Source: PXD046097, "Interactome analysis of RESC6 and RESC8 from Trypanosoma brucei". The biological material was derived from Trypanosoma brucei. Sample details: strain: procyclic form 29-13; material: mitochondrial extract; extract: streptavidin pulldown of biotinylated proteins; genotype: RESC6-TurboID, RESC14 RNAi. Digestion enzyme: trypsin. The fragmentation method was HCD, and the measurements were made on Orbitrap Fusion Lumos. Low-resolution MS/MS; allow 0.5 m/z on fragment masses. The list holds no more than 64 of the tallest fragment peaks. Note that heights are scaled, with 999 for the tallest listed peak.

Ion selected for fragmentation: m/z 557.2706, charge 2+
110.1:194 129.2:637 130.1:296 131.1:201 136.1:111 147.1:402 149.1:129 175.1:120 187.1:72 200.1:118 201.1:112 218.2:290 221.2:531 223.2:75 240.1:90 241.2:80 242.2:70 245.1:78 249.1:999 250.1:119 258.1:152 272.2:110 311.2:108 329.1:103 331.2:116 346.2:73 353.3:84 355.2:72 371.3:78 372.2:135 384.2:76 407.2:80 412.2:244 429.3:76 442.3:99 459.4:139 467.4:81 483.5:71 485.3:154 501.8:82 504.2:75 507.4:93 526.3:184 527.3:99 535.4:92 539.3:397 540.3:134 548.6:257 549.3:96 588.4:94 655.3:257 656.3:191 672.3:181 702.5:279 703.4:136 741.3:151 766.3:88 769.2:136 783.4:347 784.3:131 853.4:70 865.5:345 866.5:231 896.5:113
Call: [-17.0265]-QHYNEQLAK, probability 99%
PTMs: cyclisation to pyroglutamate on the N-terminus
Formula: C49H72N14O16
Matched intensity: 58%
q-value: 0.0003
Species: Trypanosoma brucei
Residues whose order the peaks leave open: Q1-H2
Annotated peaks: b2 = 249.1, y1-18 = 129.2, a2 = 221.2, y1 = 147.1, b6 = 783.4, y7 = 865.5, y2 = 218.2, y6 = 702.5, prec-18^2 = 548.6, b5 = 655.3, b3 = 412.2, y7 iso1 = 866.5, immonium H = 110.1, b4 = 526.3, y4 = 459.4, y6 iso1 = 703.4, b6 iso1 = 784.3, y2-18 = 200.1, y3 = 331.2, b7 = 896.5, immonium Y = 136.1, y4-17 = 442.3, y5 = 588.4, b6-17 = 766.3, a3 = 384.2